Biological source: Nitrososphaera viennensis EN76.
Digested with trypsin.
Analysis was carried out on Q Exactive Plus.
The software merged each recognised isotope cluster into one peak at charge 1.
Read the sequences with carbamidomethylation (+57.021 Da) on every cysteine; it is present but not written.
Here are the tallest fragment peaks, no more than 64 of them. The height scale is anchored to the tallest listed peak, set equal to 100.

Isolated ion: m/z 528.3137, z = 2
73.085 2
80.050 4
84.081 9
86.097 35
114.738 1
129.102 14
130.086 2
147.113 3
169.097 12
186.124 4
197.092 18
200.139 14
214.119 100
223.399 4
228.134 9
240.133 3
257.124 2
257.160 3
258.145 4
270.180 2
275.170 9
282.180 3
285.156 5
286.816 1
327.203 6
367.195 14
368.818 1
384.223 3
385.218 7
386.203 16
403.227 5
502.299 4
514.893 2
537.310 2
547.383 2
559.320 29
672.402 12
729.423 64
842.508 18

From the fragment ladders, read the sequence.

The neutral mass is 1054.613 Da for the 2+ precursor at m/z 528.3137.

y ladder as read from the C-terminus, with water plus a proton (19.018) as the base:
y1 147.113: +128.095 = K
y2 275.170: +128.057 = Q
y3 403.227: +128.057 = Q
y4 502.299: +99.072 = V
y5 559.320: +57.021 = G
y6 672.402: +113.082 = L/I
y7 729.423: +57.021 = G
y8 842.508: +113.085 = L/I
Last y -> MH+ (whole peptide): 213.11 = maybe G + R, or N + V; order not shown

b series from the N-terminal end, starting value H+ (1.007):
b2 214.119: +213.112 = maybe G + R, or N + V; order not shown
b3 327.203: +113.084 = L/I
b4 384.223: +57.020 = G

That gives [213.112]LGLGVQQK; these steps do not settle the rest. I and L are not distinguished.

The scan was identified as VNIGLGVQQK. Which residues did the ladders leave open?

The gap of 213.112 is VN, calculated 213.111.
The whole peptide comes to 1054.613 Da, against 1054.613 measured.

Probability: 99%
Fragment matches: 84.081 = imm. K-NH3 | 86.097 = imm. L/I | 129.102 = y(1)-H2O | 130.086 = y(1)-NH3 | 147.113 = y(1) | 186.124 = a(2) | 197.092 = b(2)-NH3 | 200.139 = int(NI-CO) | 214.119 = b(2) | 228.134 = int(NI) | 257.124 = int(QQ) | 257.160 = y(2)-H2O | 258.145 = y(2)-NH3 | 270.180 = int(LGV) | 275.170 = y(2) | 285.156 = int(NIG) | 327.203 = b(3) | 367.195 = b(4)-NH3 | 384.223 = b(4) | 385.218 = y(3)-H2O | 386.203 = y(3)-NH3 | 403.227 = y(3) | 502.299 = y(4) | 537.310 = b(6)-NH3 | 559.320 = y(5) | 672.402 = y(6) | 729.423 = y(7) | 842.508 = y(8)